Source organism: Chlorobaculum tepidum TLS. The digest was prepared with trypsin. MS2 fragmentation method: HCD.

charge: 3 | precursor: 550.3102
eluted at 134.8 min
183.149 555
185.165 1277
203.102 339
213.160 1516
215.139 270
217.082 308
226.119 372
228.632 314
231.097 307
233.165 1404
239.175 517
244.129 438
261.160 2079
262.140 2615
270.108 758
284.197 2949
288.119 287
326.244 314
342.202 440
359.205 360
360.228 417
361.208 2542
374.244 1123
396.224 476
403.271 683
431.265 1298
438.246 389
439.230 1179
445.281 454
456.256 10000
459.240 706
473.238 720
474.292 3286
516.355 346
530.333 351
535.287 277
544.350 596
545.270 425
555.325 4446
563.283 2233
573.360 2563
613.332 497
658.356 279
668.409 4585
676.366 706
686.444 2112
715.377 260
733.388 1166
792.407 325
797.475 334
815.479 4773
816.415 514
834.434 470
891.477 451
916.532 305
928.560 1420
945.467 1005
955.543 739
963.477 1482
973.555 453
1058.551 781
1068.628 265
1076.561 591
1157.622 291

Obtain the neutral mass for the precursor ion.
Computed: 1647.909 Da. Method: (m/z − 1.00728) × 3.

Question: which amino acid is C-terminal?
Residue: lysine (K).

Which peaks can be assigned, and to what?
ion	m/z
internal LV-CO	185.165
internal TE-CO	203.102
internal LV	213.160
internal SE	217.082
internal TE	231.097
y2-H2O	244.129
y2	262.140
internal ASE-H2O	270.108
internal ASE	288.119
internal LVI	326.244
internal ELV	342.202
y3	361.208
b9-H2O++	473.238
y4	474.292
a5	535.287
b5-H2O	545.270
b5	563.283
y5	573.360
b6-H2O	658.356
b6	676.366
y6	686.444
b7-H2O	715.377
b7	733.388
y7-H2O	797.475
y7	815.479
b8	834.434
y8	916.532
b9-H2O	945.467
y9-H2O	955.543
b9	963.477
y9	973.555
b10-H2O	1058.551
y10-H2O	1068.628
b10	1076.561
b11-H2O	1157.622

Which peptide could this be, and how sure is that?
KFASELGTELVIVDK
Match probability: 99%
Alternative assignments: none in contention
Another precursor seems to contribute: AVLFLVPPSR [z=2] - b3 284.197, y3 359.205, b4 431.265, y4 456.256, b5 544.350, y5 555.325, y6 668.409, y8 928.560